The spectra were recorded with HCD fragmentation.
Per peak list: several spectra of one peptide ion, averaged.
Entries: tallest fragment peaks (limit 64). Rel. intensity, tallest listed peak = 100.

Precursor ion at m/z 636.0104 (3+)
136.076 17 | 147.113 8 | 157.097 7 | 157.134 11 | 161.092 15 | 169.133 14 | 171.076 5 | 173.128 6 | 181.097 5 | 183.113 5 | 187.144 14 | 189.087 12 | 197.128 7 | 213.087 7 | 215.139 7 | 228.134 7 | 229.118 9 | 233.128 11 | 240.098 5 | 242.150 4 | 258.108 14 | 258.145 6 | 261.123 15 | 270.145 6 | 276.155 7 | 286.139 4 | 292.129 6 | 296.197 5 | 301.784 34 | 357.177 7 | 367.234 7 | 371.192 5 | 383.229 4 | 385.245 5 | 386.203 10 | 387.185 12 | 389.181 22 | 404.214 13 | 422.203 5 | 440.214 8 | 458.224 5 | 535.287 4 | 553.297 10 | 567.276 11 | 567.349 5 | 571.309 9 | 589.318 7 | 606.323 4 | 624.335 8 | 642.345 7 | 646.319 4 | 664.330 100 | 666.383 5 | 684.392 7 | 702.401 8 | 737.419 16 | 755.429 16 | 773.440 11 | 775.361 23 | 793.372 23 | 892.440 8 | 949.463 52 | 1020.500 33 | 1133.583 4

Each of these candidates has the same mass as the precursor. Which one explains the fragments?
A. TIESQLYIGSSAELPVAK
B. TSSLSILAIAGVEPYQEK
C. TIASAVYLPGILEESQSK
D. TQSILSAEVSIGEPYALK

Choice B, TSSLSILAIAGVEPYQEK. The matched b and y ions number 2 for A, 14 for B, 2 for C and 1 for D.

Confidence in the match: 99%
Fragment matches:
| m/z | ion |
|---|---|
| 136.08 | imm Y |
| 147.11 | y(1) |
| 157.10 | int(GV) |
| 161.09 | a(2) |
| 171.08 | b(2)-H2O |
| 189.09 | b(2) |
| 228.13 | int(AGV) |
| 229.12 | int(VE) |
| 233.13 | int(PY-CO) |
| 242.15 | int(IAG) |
| 258.11 | b(3)-H2O |
| 258.15 | y(2)-H2O |
| 261.12 | int(PY) |
| 276.16 | y(2) |
| 286.14 | int(GVE) |
| 292.13 | int(YQ) |
| 357.18 | int(AGVE) |
| 371.19 | b(4)-H2O |
| 385.25 | int(SILA) |
| 386.20 | y(3)-H2O |
| 387.19 | y(3)-NH3 |
| 389.18 | int(PYQ) |
| 404.21 | y(3) |
| 458.22 | b(5)-H2O |
| 567.28 | y(4) |
| 571.31 | b(6)-H2O |
| 589.32 | b(6) |
| 646.32 | y(5)-H2O |
| 664.33 | y(5) |
| 684.39 | b(7)-H2O |
| 702.40 | b(7) |
| 755.43 | b(8)-H2O |
| 773.44 | b(8) |
| 775.36 | y(6)-H2O |
| 793.37 | y(6) |
| 892.44 | y(7) |
| 949.46 | y(8) |
| 1020.50 | y(9) |
| 1133.58 | y(10) |